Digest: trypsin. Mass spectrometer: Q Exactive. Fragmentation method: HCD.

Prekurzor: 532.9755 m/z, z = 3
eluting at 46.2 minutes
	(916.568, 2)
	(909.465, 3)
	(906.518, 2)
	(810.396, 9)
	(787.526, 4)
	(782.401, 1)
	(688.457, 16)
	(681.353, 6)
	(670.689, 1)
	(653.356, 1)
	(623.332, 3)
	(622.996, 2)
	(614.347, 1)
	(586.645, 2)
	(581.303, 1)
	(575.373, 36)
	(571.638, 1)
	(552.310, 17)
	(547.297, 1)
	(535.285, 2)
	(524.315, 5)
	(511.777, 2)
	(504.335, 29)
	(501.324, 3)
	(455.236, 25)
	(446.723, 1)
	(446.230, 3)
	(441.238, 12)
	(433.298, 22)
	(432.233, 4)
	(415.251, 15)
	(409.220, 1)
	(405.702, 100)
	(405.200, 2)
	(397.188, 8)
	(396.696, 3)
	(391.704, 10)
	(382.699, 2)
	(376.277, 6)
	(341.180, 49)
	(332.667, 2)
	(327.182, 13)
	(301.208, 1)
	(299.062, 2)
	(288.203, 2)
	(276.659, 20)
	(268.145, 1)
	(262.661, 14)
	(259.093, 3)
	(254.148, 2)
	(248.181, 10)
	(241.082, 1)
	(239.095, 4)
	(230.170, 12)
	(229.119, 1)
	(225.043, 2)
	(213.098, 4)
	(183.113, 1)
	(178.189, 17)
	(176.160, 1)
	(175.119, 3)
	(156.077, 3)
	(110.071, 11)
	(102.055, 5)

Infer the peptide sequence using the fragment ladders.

The precursor appears at m/z 532.9755 with charge 3+; its neutral mass is 1595.905 Da.

Here is the y series, read from the C-terminus and starting from water plus a proton (19.018):
y1 376.277: +357.259 = K(+229.16)
y2 433.298: +57.021 = G
y3 504.335: +71.037 = A
y4 575.373: +71.038 = A
y5 688.457: +113.084 = L/I
y6 787.526: +99.069 = V
y7 916.568: +129.042 = E
Last y ion to MH+: 680.34 = a gap (residues unknown)

For the b series, read from the N-terminus and start from a proton (1.007):
b1 301.208: +300.201 = A with the terminal +229.16
b2 415.251: +114.043 = N
b3 552.310: +137.059 = H
b4 681.353: +129.043 = E
b5 810.396: +129.043 = E
b6 909.465: +99.069 = V

The sequence assigned to this spectrum is [TMT6plex]-ANHEEVLAAGK[TMT6plex], and its computed mass is 1595.904 Da. The masses do not tell L from I, so that choice is not read from the ladders.

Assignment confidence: 99%
Ions assigned: immonium E 102.055; immonium H 110.071; int. EV 229.119; whole tag 230.170; int. EE-H2O 241.082; int. EE 259.093; b3-NH3++ 268.145; b3++ 276.659; b1 301.208; b4-NH3++ 332.667; b4++ 341.180; y1 376.277; b5-H2O++ 396.696; b5-NH3++ 397.188; b5++ 405.702; b2 415.251; y2 433.298; b6-H2O++ 446.230; b6-NH3++ 446.723; b6++ 455.236; y3 504.335; b7++ 511.777; a3 524.315; b3-NH3 535.285; b8++ 547.297; b3 552.310; y4 575.373; a4 653.356; b4 681.353; y5 688.457; a5 782.401; y6 787.526; b5 810.396; b6 909.465; y7 916.568